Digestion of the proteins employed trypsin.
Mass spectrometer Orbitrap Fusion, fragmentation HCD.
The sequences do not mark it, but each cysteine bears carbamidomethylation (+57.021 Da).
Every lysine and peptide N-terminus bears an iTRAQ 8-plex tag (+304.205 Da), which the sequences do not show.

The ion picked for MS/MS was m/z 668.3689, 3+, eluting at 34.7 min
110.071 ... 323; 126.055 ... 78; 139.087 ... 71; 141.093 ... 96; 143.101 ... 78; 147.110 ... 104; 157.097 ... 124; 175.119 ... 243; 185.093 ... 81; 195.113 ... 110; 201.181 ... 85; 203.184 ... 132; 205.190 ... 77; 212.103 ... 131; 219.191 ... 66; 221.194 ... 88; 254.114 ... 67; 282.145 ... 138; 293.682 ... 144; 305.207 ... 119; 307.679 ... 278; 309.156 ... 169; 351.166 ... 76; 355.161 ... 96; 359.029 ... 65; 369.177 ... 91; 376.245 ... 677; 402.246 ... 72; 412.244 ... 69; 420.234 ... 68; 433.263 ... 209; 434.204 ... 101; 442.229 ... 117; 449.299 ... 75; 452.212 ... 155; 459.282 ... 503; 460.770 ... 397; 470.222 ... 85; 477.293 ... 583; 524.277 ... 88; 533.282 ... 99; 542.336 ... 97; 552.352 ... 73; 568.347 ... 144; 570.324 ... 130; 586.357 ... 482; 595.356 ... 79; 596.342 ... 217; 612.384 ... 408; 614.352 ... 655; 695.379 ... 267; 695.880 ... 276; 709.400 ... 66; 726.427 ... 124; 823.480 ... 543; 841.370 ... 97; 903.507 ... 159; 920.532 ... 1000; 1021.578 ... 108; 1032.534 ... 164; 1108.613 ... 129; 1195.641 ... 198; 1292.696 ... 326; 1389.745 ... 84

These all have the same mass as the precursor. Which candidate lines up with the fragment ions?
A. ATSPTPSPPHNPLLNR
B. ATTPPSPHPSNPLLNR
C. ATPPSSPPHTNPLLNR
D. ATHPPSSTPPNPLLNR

Option: D; peptide: ATHPPSSTPPNPLLNR. Matched b and y ions: 6 for A, 6 for B, 6 for C and 17 for D.

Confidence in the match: 99%
Ions assigned: y8 920.532; b3 614.352; b2 477.293; y7 823.480; b2-H2O 459.282; a3 586.357; y5 612.384; y8²⁺ 460.770; y12 1292.696; immonium H 110.071; b3²⁺ 307.679; y13²⁺ iso1 695.880; y13²⁺ 695.379; y1 175.119; b3-H2O 596.342; y11 1195.641; PPN internal 309.156; y8-NH3 903.507; PPS internal 282.145; PN internal 212.103; y10 1108.613; PS-CO internal 157.097; y6 726.427; PP internal 195.113; y9 1021.578; b8-H2O²⁺ 533.282; PPSS internal 369.177; PPSST internal 470.222; y13 1389.745; PS internal 185.093; y5-NH3 595.356; a2 449.299; y3 402.246; y7²⁺ 412.244; y6-NH3 709.400